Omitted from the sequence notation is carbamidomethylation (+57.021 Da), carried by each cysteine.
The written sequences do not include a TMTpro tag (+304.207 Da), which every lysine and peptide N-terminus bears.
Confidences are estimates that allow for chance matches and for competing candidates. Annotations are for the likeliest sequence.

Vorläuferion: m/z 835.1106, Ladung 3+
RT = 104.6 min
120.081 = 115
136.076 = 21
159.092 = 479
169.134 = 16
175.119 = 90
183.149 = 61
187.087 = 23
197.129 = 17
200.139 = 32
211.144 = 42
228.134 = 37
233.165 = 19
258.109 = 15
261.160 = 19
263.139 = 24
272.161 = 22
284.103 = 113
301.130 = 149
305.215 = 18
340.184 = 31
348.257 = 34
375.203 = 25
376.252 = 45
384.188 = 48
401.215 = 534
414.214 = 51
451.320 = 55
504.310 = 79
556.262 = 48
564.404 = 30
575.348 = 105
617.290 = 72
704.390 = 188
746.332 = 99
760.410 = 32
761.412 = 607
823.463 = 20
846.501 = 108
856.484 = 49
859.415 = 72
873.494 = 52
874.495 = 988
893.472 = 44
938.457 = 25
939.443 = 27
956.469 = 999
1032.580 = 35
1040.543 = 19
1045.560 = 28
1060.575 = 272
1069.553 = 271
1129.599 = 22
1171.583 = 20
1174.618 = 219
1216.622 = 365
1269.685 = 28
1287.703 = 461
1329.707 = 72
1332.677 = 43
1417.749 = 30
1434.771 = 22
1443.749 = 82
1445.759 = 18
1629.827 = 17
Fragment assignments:
- y8+, 956.469
- b6+, 874.495
- b5+, 761.412
- y3+, 401.215
- imm(W), 159.092
- b9+, 1287.703
- y10+, 1216.622
- b7+, 1060.575
- y9+, 1069.553
- b8+, 1174.618
- b4+, 704.390
- int WN, 301.130
- imm(F), 120.081
- a6+, 846.501
- b3+, 575.348
- y6+, 746.332
- y1+, 175.119
- y12+, 1443.749
- b2+, 504.310
- y7+, 859.415
- y11+, 1329.707
- y5+, 617.290
- int LP-CO, 183.149
- int LWN, 414.214
- b6-H2O+, 856.484
- y3-NH3+, 384.188
- int PLETD, 556.262
- b1+, 376.252
- int LP, 211.144
- int NL, 228.134
- a7+, 1032.580
- a1+, 348.257
- int NL-CO, 200.139
- int PLE, 340.184
- b10-NH3+, 1417.749
- b9-H2O+, 1269.685
- y8-NH3+, 939.443
- y8-H2O+, 938.457
- int NLF, 375.203
- b10+, 1434.771
- int LF, 261.160
- int LF-CO, 233.165
- cleaved tag, 305.215
- y13+, 1629.827
- int AEG, 258.109
Putative peptide: AQAEGLWNLFLPLETDPER
Match confidence: 99%
Modified residues: only the fixed ones; Matched intensity: 92%; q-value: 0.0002; From protein: Acyl-CoA dehydrogenase family, member 10 (Acad10, A0ABZ3NNP8); Location: 708-726; Precursor neutral mass: 2502.310 Da; Order taken from the database: T15-D16, P17-E18

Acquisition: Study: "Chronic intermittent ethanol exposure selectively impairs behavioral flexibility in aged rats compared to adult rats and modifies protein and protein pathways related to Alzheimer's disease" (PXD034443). Source organism: Rattus norvegicus. The protease used was trypsin. Acquisition instrument: Q Exactive HF.